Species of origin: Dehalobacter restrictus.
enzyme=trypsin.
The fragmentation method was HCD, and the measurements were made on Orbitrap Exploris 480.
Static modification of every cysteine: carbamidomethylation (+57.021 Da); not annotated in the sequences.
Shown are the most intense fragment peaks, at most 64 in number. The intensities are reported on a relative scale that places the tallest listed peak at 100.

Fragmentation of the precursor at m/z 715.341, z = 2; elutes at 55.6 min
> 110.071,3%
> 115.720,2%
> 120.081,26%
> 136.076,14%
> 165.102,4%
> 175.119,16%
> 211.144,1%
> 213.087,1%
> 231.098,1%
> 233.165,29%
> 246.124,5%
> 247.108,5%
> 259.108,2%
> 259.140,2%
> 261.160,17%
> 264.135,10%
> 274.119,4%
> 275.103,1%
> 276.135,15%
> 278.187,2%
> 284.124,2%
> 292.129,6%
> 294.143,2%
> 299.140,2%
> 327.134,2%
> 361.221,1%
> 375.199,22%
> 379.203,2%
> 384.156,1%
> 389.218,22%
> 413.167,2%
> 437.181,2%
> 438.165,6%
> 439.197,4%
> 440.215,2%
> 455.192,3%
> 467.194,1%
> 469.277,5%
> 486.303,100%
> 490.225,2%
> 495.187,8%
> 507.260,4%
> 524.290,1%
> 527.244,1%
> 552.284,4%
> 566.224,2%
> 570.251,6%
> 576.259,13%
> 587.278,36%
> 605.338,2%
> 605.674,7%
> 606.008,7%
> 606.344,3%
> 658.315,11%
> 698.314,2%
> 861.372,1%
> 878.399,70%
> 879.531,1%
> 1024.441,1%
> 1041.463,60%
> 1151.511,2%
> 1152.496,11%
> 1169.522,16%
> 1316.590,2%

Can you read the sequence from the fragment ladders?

Given a precursor m/z of 715.341 and a charge of 2+, the neutral mass equals 1428.667 Da.

The y series is read from the C-terminus and starts from water plus a proton (19.018):
y1 175.119: +156.101 = R
y3 375.199: +200.080 = tentatively A + E, order unknown
y4 490.225: +115.026 = D
y5 587.278: +97.053 = P
y6 658.315: +71.037 = A
y8 878.399: +220.084 = tentatively G + Y, order unknown
y9 1041.463: +163.064 = Y
y10 1169.522: +128.059 = Q
y11 1316.590: +147.068 = F
From the final y ion to the whole peptide (MH+): 113.08 = L/I

b series (read from the N-terminus; start 1.007, a proton):
b2 261.160: +260.153 = tentatively F + L/I, order unknown
b3 389.218: +128.058 = Q
b4 552.284: +163.066 = Y

Sequence with mass gaps: LFQY(220.084 Da)APD(200.080 Da)R. Leu and Ile weigh the same, so both are written L.

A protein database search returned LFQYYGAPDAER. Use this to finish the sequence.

The gap of 220.084 is YG, calculated 220.085.
The gap of 200.080 is AE, calculated 200.080.
Whole peptide: calculated 1428.667 Da, measured 1428.667.

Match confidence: 99%
Fragment ions:
  120.081 Imm-F
  136.076 Imm-Y
  175.119 y1
  213.087 internal PD
  233.165 a2
  261.160 b2
  264.135 internal QY-CO
  276.135 internal FQ
  284.124 internal APD
  292.129 internal QY
  299.140 internal YY-CO
  327.134 internal YY
  361.221 a3
  375.199 y3
  384.156 internal YYG
  389.218 b3
  413.167 internal PDAE
  439.197 internal FQY
  455.192 internal QYY
  490.225 y4
  524.290 a4
  552.284 b4
  570.251 y5-NH3
  576.259 y10-H2O 2+
  587.278 y5
  658.315 y6
  698.314 b5-NH3
  861.372 y8-NH3
  878.399 y8
  1024.441 y9-NH3
  1041.463 y9
  1151.511 y10-H2O
  1152.496 y10-NH3
  1169.522 y10
  1316.590 y11